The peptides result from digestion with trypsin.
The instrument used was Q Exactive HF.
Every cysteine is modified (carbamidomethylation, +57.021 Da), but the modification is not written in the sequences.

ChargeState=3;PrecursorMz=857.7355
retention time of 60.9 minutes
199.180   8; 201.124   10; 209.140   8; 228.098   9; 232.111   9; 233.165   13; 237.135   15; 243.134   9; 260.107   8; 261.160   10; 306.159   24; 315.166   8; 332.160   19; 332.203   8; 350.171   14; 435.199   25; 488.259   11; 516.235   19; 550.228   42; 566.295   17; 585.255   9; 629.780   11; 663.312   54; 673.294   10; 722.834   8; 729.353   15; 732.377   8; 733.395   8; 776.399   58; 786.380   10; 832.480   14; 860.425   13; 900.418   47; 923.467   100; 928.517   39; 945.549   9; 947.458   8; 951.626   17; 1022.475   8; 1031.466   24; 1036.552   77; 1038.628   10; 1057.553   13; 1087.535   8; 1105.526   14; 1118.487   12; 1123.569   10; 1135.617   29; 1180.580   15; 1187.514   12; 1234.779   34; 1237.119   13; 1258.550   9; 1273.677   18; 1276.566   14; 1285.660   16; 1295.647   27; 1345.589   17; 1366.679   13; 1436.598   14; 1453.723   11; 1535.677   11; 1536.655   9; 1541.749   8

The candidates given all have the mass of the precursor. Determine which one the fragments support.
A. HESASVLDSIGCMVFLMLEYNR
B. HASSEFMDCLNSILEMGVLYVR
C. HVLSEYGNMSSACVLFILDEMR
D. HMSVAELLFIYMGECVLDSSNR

Pick C, HVLSEYGNMSSACVLFILDEMR. Ion types: b and y; matched: 0 for A, 0 for B, 23 for C and 0 for D.

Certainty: 99%
Peak labels:
internal-LS: 201.124
a2: 209.140
internal-CV-CO: 232.111
internal-LF-CO: 233.165
b2: 237.135
internal-CV: 260.107
internal-LF: 261.160
y2: 306.159
y5^2: 332.160
b3-H2O: 332.203
y3: 435.199
b9^2: 516.235
y4: 550.228
b5: 566.295
b12-H2O^2: 629.780
y5: 663.312
b6: 729.353
y6: 776.399
b7: 786.380
b8: 900.418
y7: 923.467
b9: 1031.466
y8: 1036.552
b10: 1118.487
y9: 1135.617
b11-H2O: 1187.514
b12-H2O: 1258.550
b12: 1276.566
y10: 1295.647
y11: 1366.679
b13: 1436.598
y12: 1453.723
b14: 1535.677